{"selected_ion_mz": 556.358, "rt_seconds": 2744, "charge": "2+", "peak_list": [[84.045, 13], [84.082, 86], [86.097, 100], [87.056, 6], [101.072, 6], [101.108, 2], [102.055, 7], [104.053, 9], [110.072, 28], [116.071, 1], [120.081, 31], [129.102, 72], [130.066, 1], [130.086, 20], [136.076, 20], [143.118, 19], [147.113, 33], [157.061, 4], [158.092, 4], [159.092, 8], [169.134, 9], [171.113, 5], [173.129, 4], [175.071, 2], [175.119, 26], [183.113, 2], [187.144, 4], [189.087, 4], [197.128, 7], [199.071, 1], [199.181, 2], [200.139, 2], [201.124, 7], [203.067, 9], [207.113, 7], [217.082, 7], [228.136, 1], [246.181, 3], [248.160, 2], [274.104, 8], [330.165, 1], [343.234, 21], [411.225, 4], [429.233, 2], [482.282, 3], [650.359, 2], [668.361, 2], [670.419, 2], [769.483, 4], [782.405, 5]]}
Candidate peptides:
* KSELVLVPVK	very likely, 90%
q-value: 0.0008; Order not fixed by the main ion series: K1-L6
Fragment ions: imm E-H2O = 84.05, imm K-NH3 = 84.08, imm L/I = 86.10, a1 = 101.11, imm E = 102.06, y1-H2O = 129.10, y1-NH3 = 130.09, y1 = 147.11, y2 = 246.18, internal SEL = 330.17, y3 = 343.23, internal SELV = 429.23, b6 = 670.42, b7 = 769.48

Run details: The sample was obtained from Arabidopsis thaliana. Experimental condition: strain: Col-0; material: roots; treatment: naphthyl acetic acid; dose: 5 µM; time: 3 days after treatment (17 days growth); medium: 0.3x Murashige and Skoog, 1% sucrose, liquid; extract: anti-GFP co-immunoprecipitation of crosslinked microsomes. Proteins were cut into peptides with trypsin. The instrument in this experiment was Q Exactive.